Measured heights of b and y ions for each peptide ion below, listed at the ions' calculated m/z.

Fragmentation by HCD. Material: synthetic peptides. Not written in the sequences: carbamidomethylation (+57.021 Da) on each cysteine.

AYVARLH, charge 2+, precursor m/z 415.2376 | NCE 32
156.077,18 y1
235.108,21 b2
269.161,5 y2
298.187,10 y5^2
334.176,2 b3
379.719,9 y6^2
425.262,6 y3
496.299,64 y4
561.314,7 b5
595.367,100 y5
674.398,2 b6
758.431,12 y6

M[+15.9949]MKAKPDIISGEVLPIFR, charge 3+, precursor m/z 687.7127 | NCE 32
175.119,18 y1
266.666,10 y4^2
279.083,7 b2
322.187,4 y2
323.208,2 y5^2
407.178,5 b3
409.699,22 b7^2
466.241,28 b8^2
478.215,7 b4
509.290,17 y9^2
522.783,9 b9^2
532.324,70 y4
566.299,7 b10^2
594.809,5 b11^2
606.310,9 b5
645.408,33 y5
659.331,15 b12^2
708.865,9 b13^2
744.477,28 y6
765.407,3 b14^2
792.461,2 y14^2
818.390,9 b7
873.519,14 y7
892.027,2 y16^2
930.541,46 y8
957.548,2 y17^2
1017.573,100 y9
1044.558,3 b9
1130.657,16 y10
1243.741,3 y11

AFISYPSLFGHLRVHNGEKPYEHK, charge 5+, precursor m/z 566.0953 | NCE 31
147.113,19 y1
207.111,41 y3^2
219.113,60 b2
284.172,19 y2
332.197,10 b3
413.214,4 y3
419.229,3 b4
536.286,4 y13^3
551.270,4 y9^2
581.973,4 y14^3
600.980,8 y15^3
610.809,6 b11^2
619.799,60 y10^2
650.003,23 y16^3
667.351,7 b12^2
669.333,4 y11^2
687.697,14 y17^3
716.708,35 y18^3
745.401,13 b13^2
749.059,100 y19^3
801.425,14 y6
803.413,11 y20^3
803.926,5 y13^2
805.418,6 b21^3
832.424,8 y21^3
848.432,3 b22^3
872.456,8 y14^2
900.966,11 y15^2
974.500,9 y16^2
987.489,3 y8
1031.042,4 y17^2
1074.558,6 y18^2
1123.085,3 y19^2
1238.591,9 y10

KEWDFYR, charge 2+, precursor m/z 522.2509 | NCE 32
175.119,13 y1
258.145,9 b2
338.182,6 y2
485.251,32 y3
600.278,23 y4
786.357,99 y5
915.400,100 y6